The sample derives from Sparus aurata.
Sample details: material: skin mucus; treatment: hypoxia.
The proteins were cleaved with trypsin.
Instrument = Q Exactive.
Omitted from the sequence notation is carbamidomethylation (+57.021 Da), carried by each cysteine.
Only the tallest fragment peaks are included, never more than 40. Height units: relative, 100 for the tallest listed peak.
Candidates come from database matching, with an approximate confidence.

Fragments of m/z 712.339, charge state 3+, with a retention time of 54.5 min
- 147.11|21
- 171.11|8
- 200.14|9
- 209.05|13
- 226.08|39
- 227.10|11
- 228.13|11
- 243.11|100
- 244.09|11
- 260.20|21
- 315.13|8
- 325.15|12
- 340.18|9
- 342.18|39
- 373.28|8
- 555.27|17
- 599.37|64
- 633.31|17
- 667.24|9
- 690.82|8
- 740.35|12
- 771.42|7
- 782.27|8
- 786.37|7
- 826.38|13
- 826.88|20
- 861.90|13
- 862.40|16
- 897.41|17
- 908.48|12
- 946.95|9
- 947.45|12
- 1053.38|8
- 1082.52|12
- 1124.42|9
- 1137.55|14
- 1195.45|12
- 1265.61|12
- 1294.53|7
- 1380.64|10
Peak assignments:
y_1: 147.11
internal VA: 171.11
internal QV-CO: 200.14
b_2-NH3: 226.08
internal PE: 227.10
internal QV: 228.13
b_2: 243.11
internal AGD: 244.09
y_2: 260.20
internal AAGD: 315.13
b_3-NH3: 325.15
internal PEI: 340.18
b_3: 342.18
y_3: 373.28
y_5: 599.37
y_13^2: 633.31
y_14^2: 690.82
y_15^2: 740.35
y_7: 771.42
y_17^2: 826.38
y_17^2+i: 826.88
y_18^2: 861.90
y_18^2+i: 862.40
y_19^2: 897.41
y_8: 908.48
y_20^2: 946.95
y_20^2+i: 947.45
y_11: 1137.55
y_13: 1265.61
y_14: 1380.64
Assignment: NQVAAGDVDGAGGDHGDPEIIK (0.99)
Modified residues: none; Molecular formula: C88H139N27O35; Calculated monoisotopic mass: 2133.9927 Da; Matched intensity: 85%; Bond coverage: 14 of 21; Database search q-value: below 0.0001; Measured neutral mass: 2133.995 Da; Residues the ladder does not order: N1-Q2, G6-D7, G10-A11, G12-D14, G16-D17, P18-E19